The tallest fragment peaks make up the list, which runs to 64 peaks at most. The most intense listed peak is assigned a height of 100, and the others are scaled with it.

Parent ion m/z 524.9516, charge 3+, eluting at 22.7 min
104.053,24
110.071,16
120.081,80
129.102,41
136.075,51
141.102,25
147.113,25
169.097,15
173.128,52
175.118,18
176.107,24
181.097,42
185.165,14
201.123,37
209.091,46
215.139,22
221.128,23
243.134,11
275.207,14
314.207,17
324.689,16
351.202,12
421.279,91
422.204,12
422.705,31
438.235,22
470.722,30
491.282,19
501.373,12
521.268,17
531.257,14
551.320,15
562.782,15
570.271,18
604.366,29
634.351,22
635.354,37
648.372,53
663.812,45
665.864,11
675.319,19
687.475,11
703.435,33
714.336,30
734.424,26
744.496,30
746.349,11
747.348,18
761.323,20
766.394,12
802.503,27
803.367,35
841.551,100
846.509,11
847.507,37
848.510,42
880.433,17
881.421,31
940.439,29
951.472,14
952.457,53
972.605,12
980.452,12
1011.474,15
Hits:
1. LENDEGIVVLSKEK 0.90
Theoretical neutral mass: 1571.8407 Da
Error: -4.9 ppm
Species: Akkermansia muciniphila
Neutral mass: 1571.833 Da
Assignments: 129.102 is y1-H2O | 147.113 is y1 | 215.139 is a2 | 243.134 is b2 | 491.282 is y4 | 604.366 is y5 | 665.864 is y12²⁺ | 703.435 is y6 | 802.503 is y7 | 951.472 is b9-H2O | 952.457 is b9-NH3 | 972.605 is y9
Likely interfering peptide: TVLVLSSATR, charge 2, m/z 523.81; its peaks: 175.118 is y1 | 201.123 is b2 | 314.207 is b3 | 521.268 is y5 | 634.351 is y6 | 846.509 is y8

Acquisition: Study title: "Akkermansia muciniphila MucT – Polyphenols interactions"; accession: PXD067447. Sample from Akkermansia muciniphila ATCC BAA-835. Recorded for this sample: strain: MucT (ATCC BAA-835); material: cells; medium: basal medium; treatment: vehicle control; time: 21 h. Proteins were proteolysed with trypsin. Mass spectrometer: Orbitrap Exploris 480. Fragmentation method: HCD.